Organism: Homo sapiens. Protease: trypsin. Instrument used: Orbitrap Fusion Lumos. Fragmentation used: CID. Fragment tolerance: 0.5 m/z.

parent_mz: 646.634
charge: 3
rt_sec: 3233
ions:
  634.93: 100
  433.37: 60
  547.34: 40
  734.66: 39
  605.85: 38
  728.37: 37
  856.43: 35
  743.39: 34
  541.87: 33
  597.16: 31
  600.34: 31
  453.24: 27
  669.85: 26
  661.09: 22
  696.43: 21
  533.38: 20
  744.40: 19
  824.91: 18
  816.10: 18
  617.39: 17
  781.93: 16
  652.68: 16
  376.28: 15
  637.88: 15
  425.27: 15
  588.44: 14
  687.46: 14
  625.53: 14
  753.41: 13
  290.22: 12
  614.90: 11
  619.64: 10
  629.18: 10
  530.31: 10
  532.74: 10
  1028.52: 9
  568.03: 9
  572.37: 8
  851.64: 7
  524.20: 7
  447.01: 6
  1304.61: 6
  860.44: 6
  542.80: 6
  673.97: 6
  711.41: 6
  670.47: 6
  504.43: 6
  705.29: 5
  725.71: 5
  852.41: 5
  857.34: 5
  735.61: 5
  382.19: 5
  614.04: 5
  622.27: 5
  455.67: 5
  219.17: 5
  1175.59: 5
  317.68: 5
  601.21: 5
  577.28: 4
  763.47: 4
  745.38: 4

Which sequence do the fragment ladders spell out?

Precursor record: m/z 646.634 | charge 3+ | neutral mass 1936.880 Da.

y series read C-terminus first; origin at water plus a proton (19.018):
y1 376.28: +357.26 = K(+229.16)
y2 433.37: +57.09 = G
y3 547.34: +113.97 = N
y5 763.47: +216.13 = a gap consistent with D + T, or E + S
Delta mass, final y ion to intact peptide (MH+): 1174.42 = a stretch that the mass alone does not identify

b ladder (N-terminus first), start = proton (1.007):
b2 219.17: +218.16 = a gap consistent with A + F, or A + M(+15.99), or M + S
b3 290.22: +71.05 = A
b4 453.24: +163.02 = Y
b5 600.34: +147.10 = F
b6 728.37: +128.03 = Q
b7 856.43: +128.06 = Q
b9 1028.52: +172.09 = a gap consistent with A + T, or D + G
b10 1175.59: +147.07 = tentatively F, or M(+15.99)
b11 1304.61: +129.02 = E

Across the two ladders, b 1304.61 to the complement of y 547.34: 86.94 = S

Partial sequence: {218.16}AYFQQ{172.09}{147.07}ESNGK[TMT6plex].

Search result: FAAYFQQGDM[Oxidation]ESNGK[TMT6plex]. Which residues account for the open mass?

218.16: FA, 218.106 by calculation
172.09: GD, 172.048 by calculation
147.07: M[Oxidation], 147.035 by calculation
Peptide mass: 1936.883 Da (calculated).

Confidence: very high, 99%
Marked peaks:
433.37,y2
547.34,y3
605.85,y9²⁺
728.37,b6
856.43,b7
743.39,y11²⁺
541.87,y8²⁺
600.34,b5
453.24,b4
669.85,y10²⁺
696.43,b12²⁺
824.91,y12²⁺
816.10,y12-H2O²⁺
617.39,y4-NH3
781.93,b14²⁺
652.68,b11²⁺
376.28,y1
425.27,a4
588.44,b10²⁺
687.46,b12-H2O²⁺
753.41,b13²⁺
290.22,b3
530.31,y3-NH3
532.74,y8-H2O²⁺
1028.52,b9
572.37,a5
1304.61,b11
860.44,y13²⁺
711.41,b6-NH3
504.43,y7-H2O²⁺
857.34,b7 13C
382.19,y5²⁺
455.67,y6²⁺
219.17,b2
1175.59,b10
317.68,y4²⁺
601.21,b5 13C
763.47,y5